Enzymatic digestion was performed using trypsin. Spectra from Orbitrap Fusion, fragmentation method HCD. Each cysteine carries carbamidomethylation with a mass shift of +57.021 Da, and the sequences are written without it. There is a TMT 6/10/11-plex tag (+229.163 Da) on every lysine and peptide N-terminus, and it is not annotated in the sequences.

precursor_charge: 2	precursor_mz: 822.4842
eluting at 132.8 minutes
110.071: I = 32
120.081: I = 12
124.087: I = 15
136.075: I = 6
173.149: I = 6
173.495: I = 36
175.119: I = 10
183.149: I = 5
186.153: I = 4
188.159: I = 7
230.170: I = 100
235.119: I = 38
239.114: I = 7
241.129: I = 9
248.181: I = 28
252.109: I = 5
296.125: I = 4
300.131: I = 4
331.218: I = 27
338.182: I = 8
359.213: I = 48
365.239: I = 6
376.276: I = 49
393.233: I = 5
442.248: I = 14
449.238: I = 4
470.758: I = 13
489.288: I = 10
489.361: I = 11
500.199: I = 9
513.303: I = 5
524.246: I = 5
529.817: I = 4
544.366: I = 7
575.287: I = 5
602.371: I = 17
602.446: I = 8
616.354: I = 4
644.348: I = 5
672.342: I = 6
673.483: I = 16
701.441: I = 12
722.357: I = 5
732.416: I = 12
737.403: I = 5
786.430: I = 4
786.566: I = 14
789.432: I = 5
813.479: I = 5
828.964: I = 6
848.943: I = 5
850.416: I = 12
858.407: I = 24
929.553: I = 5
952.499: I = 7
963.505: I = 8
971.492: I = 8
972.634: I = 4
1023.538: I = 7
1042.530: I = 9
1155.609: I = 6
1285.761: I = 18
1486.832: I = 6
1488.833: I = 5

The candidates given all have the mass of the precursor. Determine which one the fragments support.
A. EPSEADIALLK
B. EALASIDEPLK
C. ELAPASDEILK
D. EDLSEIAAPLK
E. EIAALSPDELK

It's A: EPSEADIALLK.

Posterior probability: 0.99
Peak assignments: 230.170 is cleaved tag, 331.218 is a1, 359.213 is b1, 376.276 is y1, 489.361 is y2, 500.199 is internal PSEAD, 602.446 is y3, 644.348 is a4, 672.342 is b4, 673.483 is y4, 786.566 is y5, 813.479 is prec-H2O++, 858.407 is b6, 971.492 is b7, 972.634 is y7, 1042.530 is b8, 1155.609 is b9, 1285.761 is y10